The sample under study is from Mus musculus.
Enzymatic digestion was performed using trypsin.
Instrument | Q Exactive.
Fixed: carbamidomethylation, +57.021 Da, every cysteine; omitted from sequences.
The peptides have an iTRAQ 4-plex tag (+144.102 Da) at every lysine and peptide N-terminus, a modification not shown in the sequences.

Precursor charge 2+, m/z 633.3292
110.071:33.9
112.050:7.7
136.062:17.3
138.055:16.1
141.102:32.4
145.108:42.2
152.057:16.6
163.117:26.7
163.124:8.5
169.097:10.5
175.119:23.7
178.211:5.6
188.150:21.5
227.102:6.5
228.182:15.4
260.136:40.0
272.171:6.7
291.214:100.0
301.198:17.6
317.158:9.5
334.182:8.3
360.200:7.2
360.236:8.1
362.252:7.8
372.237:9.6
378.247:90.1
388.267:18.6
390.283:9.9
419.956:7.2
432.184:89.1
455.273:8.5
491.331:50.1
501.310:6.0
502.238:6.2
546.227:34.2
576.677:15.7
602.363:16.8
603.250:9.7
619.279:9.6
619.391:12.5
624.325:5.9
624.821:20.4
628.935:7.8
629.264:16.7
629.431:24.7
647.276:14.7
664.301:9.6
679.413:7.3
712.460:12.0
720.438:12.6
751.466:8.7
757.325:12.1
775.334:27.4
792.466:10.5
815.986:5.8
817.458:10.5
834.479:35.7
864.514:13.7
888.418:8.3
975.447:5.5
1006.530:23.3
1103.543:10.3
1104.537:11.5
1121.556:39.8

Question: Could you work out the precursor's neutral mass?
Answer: M = (m/z − 1.00728) × 2 = 1264.644 Da.

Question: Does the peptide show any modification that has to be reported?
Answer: Yes, as follows: deamidation on N3.

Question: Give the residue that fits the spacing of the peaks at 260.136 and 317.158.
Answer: The difference is 57.022, which corresponds to glycine (G), residue mass 57.021.

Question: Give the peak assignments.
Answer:
291.214 y1
378.247 y2
491.331 y3
619.391 y4
720.438 y5
834.479 y6
1006.530 y8
260.136 b1
317.158 b2
432.184 b3
546.227 b4
647.276 b5
775.334 b6
888.418 b7
975.447 b8
360.236 y2-H2O
602.363 y4-NH3
817.458 y6-NH3
629.264 b5-H2O
757.325 b6-H2O
619.279 a5
624.325 parent-H2O²⁺
624.821 parent-NH3²⁺
145.108 tag ion

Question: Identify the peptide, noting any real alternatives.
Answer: DGN(deam)NTQLSK
Confidence: 99%

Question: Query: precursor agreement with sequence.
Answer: Referenced to the computed m/z of 633.3324, the error is -5.1 ppm.

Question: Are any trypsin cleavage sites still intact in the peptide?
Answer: None were missed.

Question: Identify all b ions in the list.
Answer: b1, b2, b3, b4, b5, b6, b7 and b8.